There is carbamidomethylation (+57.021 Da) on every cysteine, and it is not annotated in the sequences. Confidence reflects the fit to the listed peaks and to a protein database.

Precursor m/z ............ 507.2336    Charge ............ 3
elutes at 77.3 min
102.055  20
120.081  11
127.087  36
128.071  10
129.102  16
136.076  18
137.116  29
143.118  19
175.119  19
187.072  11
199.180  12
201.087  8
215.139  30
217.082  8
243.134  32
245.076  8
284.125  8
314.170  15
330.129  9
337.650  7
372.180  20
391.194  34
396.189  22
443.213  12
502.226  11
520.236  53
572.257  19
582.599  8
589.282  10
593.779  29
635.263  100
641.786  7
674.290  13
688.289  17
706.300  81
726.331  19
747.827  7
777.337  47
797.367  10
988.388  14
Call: LEEAEK[Carbamyl]AADESER
Probability correct: 0.90
Lower-ranked matches: [Carbamyl]-LEEAEKAADESER (0.05)
Modified residues: carbamylation on K6
Molecular formula: C60H98N18O28
Error: -0.5 ppm
Matched intensity: 66%
Annotated peaks for the first candidate:
102.055  20 [immonium E]
120.081  11 [?]
127.087  36 [?]
128.071  10 [?]
129.102  16 [?]
136.076  18 [?]
137.116  29 [?]
143.118  19 [?]
175.119  19 [y1]
187.072  11 [AD internal]
199.180  12 [?]
201.087  8 [EA internal]
215.139  30 [a2]
217.082  8 [ES internal]
243.134  32 [b2]
245.076  8 [DE internal]
284.125  8 [?]
314.170  15 [?]
330.129  9 [EEA internal]
337.650  7 [?]
372.180  20 [b3]
391.194  34 [y3]
396.189  22 [?]
443.213  12 [b4]
502.226  11 [y4-H2O]
520.236  53 [y4]
572.257  19 [b5]
582.599  8 [?]
589.282  10 [?]
593.779  29 [?]
635.263  100 [y5]
641.786  7 [?]
674.290  13 [?]
688.289  17 [y6-H2O]
706.300  81 [y6]
726.331  19 [b6-NH3]
747.827  7 [?]
777.337  47 [y7]
797.367  10 [b7-NH3]
988.388  14 [?]

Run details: Biological source: Homo sapiens. Sample conditions: material: prostate tissue, FFPE radical prostatectomy; extract: whole cell protein extract, FASP digest; method: super-SILAC spike-in, SAX fractionation, Q Exactive. Proteins were cut into peptides with trypsin. These are HCD spectra.